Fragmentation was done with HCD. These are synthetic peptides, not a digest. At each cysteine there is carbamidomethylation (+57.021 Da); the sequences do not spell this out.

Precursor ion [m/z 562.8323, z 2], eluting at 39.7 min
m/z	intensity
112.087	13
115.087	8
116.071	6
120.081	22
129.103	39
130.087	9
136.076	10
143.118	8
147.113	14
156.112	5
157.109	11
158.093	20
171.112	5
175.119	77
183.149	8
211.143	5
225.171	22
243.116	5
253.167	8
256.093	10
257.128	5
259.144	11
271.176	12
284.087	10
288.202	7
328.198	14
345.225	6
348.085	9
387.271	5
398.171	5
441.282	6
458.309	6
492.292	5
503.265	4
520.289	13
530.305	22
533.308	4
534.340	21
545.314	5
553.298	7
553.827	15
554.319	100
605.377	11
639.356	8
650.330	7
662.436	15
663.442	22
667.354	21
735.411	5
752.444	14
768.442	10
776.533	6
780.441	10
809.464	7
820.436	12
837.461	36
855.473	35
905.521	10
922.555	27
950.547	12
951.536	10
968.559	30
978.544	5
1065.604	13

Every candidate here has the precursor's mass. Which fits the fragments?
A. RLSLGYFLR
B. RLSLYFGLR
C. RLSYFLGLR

C, i.e. RLSYFLGLR. The b and y ions that match come to 7 for A, 10 for B and 13 for C.

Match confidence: 99%
What each peak is: 554.319 = p-NH3 2+ | 175.119 = y1 | 837.461 = b7 | 855.473 = y7 | 968.559 = y8 | 922.555 = a8 | 120.081 = imm. F | 667.354 = b5 | 158.093 = y1-NH3 | 553.827 = p-H2O 2+ | 752.444 = a6 | 328.198 = y3-NH3 | 112.087 = imm. R-NH3 | 520.289 = b4 | 950.547 = b8 | 820.436 = b7-NH3 | 271.176 = y2-NH3 | 157.109 = y1-H2O | 605.377 = y5 | 951.536 = y8-NH3 | 136.076 = imm. Y | 768.442 = y6 | 780.441 = b6 | 143.118 = LG-CO internal | 253.167 = b2-NH3 | 288.202 = y2 | 809.464 = a7 | 650.330 = b5-NH3 | 458.309 = y4 | 345.225 = y3 | 441.282 = y4-NH3 | 171.112 = LG internal | 398.171 = SYF internal | 492.292 = a4 | 503.265 = b4-NH3